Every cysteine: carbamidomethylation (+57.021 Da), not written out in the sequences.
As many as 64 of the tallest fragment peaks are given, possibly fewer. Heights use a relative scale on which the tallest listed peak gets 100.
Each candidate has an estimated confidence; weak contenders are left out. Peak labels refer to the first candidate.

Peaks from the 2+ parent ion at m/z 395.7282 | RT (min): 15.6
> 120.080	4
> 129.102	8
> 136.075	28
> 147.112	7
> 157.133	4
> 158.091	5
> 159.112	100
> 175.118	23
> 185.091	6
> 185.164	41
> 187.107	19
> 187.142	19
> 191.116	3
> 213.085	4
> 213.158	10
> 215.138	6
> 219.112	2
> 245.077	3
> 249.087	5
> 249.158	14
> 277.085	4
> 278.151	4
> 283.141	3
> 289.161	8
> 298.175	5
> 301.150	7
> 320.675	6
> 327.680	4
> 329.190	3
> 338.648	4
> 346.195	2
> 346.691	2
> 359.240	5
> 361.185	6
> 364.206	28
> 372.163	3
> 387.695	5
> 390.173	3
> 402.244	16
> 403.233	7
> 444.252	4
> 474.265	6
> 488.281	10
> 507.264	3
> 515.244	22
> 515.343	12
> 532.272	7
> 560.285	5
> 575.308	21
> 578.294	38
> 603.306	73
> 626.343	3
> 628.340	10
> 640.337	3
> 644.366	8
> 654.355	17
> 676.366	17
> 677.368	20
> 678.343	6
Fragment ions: 129.102: y1-H2O+, 147.112: y1+, 185.164: a2+, 213.158: b2+, 278.151: y2+, 507.264: y4+, 560.285: y5-H2O+, 578.294: y5+, 677.368: y6+
Top hit: LVATQMK, fairly confident
Mods: none
Formula: C34H63N9O10S
Precursor mass error: -0.0 ppm
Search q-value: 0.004
Taxon: Caenorhabditis elegans
Neutral mass: 789.442 Da
Order taken from the database: T4-Q5

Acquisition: Sampled organism(s): Caenorhabditis elegans. Sample conditions: material: embryos; treatment: heat stress (26 °C); extract: GFP-Trap immunoprecipitation. Enzyme: trypsin. Instrument and fragmentation method: Orbitrap Exploris 480, HCD.